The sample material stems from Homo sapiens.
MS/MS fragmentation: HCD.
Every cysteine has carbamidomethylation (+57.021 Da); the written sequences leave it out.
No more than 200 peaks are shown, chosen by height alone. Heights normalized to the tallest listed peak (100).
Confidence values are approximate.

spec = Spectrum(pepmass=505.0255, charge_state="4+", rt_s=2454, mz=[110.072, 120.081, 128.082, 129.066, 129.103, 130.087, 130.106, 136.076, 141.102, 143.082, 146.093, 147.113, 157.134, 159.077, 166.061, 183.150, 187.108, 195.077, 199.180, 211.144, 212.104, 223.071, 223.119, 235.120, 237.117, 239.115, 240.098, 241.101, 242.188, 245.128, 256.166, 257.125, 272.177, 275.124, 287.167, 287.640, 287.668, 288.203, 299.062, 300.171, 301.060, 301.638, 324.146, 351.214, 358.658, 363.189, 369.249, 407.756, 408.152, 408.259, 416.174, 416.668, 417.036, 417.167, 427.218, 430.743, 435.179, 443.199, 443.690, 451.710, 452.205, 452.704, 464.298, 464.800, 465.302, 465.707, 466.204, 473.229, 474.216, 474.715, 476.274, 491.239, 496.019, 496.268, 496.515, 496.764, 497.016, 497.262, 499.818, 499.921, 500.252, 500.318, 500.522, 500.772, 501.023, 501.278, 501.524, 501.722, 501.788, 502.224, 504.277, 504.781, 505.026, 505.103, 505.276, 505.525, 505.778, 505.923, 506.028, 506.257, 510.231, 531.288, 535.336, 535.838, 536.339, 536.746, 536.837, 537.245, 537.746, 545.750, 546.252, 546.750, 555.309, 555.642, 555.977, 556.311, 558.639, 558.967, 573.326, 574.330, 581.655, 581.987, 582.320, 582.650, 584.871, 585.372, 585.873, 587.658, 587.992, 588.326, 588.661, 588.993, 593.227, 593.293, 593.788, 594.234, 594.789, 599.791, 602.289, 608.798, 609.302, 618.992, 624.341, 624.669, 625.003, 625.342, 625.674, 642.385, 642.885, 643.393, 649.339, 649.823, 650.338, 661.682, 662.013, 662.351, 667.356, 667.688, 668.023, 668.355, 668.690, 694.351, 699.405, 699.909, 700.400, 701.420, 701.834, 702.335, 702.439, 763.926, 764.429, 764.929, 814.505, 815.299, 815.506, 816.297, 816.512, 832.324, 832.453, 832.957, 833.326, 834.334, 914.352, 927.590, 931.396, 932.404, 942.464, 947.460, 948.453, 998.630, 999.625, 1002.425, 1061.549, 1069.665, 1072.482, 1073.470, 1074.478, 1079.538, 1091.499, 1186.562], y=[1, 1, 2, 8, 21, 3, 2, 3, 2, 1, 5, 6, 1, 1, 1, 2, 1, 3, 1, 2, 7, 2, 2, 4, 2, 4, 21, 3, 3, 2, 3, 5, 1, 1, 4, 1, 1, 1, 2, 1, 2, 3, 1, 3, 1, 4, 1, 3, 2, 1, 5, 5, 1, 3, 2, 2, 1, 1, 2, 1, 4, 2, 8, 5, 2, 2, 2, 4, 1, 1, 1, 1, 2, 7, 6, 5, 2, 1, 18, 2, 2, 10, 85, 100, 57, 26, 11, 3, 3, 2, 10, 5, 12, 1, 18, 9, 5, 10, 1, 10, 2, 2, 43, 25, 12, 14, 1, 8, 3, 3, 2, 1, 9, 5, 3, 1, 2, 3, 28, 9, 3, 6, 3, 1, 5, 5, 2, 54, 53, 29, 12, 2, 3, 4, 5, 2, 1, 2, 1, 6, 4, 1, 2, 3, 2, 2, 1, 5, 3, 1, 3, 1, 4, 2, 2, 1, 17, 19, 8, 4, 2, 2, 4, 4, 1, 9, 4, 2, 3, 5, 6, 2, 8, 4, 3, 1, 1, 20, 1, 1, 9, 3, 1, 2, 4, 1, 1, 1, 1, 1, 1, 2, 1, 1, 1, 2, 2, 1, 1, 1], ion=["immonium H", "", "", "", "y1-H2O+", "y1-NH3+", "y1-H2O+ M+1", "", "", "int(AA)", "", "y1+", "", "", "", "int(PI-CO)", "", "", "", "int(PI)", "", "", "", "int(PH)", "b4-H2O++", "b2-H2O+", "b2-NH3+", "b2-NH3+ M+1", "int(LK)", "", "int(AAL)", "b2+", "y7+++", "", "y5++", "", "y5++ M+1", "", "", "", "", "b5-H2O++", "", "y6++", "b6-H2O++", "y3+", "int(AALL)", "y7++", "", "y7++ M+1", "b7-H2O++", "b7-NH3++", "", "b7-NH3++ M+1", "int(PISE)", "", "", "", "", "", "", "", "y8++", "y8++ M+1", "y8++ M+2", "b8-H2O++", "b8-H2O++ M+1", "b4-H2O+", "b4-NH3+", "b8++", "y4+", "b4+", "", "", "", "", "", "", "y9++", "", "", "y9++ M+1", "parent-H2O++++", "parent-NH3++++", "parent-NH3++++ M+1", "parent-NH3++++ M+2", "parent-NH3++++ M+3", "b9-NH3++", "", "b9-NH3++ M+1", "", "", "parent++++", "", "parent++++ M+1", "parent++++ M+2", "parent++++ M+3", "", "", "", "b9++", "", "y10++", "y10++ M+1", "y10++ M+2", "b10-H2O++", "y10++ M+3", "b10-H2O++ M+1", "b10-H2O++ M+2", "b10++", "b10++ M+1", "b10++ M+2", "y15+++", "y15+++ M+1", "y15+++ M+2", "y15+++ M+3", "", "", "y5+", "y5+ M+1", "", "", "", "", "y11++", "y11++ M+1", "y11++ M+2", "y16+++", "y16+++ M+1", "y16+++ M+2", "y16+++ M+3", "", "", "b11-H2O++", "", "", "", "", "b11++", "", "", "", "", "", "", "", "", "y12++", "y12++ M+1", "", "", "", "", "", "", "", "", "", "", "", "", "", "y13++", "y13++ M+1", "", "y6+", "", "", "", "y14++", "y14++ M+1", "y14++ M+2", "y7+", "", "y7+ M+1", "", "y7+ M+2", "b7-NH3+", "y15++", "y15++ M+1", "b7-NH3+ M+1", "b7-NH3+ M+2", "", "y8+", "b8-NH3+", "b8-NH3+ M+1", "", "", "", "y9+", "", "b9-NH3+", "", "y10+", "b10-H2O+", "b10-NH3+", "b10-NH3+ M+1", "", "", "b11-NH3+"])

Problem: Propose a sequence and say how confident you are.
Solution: QQPHENDVAALLKPISEK
Certainty: 0.99